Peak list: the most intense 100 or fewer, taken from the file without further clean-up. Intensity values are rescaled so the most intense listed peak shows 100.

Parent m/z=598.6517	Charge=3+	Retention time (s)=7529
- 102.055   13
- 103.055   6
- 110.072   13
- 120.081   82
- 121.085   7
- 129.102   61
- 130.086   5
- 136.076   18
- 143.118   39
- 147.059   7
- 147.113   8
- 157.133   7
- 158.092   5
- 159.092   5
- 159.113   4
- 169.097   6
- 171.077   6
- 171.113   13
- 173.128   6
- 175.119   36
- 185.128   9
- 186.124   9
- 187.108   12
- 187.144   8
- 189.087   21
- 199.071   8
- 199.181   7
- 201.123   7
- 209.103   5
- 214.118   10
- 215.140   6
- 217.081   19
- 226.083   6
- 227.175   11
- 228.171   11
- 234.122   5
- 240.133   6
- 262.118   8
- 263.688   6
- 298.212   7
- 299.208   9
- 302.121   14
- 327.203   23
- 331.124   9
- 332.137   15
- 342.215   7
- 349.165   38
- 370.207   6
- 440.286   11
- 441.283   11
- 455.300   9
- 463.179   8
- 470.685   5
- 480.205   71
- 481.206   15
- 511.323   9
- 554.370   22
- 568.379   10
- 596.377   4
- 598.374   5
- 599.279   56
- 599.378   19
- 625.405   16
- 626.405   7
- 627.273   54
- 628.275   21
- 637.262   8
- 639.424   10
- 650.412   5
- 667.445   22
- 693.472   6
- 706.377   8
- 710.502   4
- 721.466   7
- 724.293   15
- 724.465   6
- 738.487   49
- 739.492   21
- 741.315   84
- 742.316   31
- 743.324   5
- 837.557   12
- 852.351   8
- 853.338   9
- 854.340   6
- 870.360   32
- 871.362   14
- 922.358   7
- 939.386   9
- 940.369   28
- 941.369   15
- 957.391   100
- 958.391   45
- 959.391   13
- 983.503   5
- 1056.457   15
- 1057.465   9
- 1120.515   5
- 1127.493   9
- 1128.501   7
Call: VKNVLLAVSENFMC[+71.0371]R, probability 90%
Molecular formula: C78H132N22O22S2
Observed mass: 1792.933 Da
Fragment annotation:
- 102.055: Imm-E
- 120.081: Imm-F
- 121.085: Imm-F M+1
- 143.118: int(AV-28)
- 157.133: int(LA-28)
- 158.092: y1-17
- 159.113: int(VS-28)
- 169.097: int(VS-18)
- 171.113: int(AV)
- 175.119: y1
- 185.128: int(LA)
- 186.124: int(NV-28)
- 187.108: int(VS)
- 189.087: int(SE-28)
- 199.071: int(SE-18)
- 199.181: int(LL-28)
- 214.118: int(NV)
- 217.081: int(SE)
- 227.175: int(LL)
- 228.171: b2
- 234.122: int(NF-28)
- 262.118: int(NF)
- 298.212: int(LLA)
- 327.203: int(NVL)
- 331.124: int(SEN)
- 332.137: y2-17
- 342.215: b3
- 349.165: y2
- 440.286: int(NVLL)
- 441.283: b4
- 455.300: int(KNVL)
- 463.179: y3-17
- 470.685: y7-17^2+
- 480.205: y3
- 481.206: y3 M+1
- 554.370: b5
- 627.273: y4
- 628.275: y4 M+1
- 667.445: b6
- 721.466: b7-17
- 724.293: y5-17
- 738.487: b7
- 739.492: b7 M+1
- 741.315: y5
- 742.316: y5 M+1
- 743.324: y5 M+2
- 837.557: b8
- 852.351: y6-18
- 853.338: y6-17
- 854.340: y6-17 M+1
- 870.360: y6
- 871.362: y6 M+1
- 939.386: y7-18
- 940.369: y7-17
- 941.369: y7-17 M+1
- 957.391: y7
- 958.391: y7 M+1
- 959.391: y7 M+2
- 1056.457: y8
- 1057.465: y8 M+1
- 1127.493: y9
- 1128.501: y9 M+1

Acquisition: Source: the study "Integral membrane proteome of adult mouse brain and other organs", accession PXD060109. The biological material was derived from Mus musculus. Sample details: genotype: wild type; material: intestine; extract: integral membrane fraction (carbonate-extracted); time: adult. The peptides come from proteins digested with trypsin.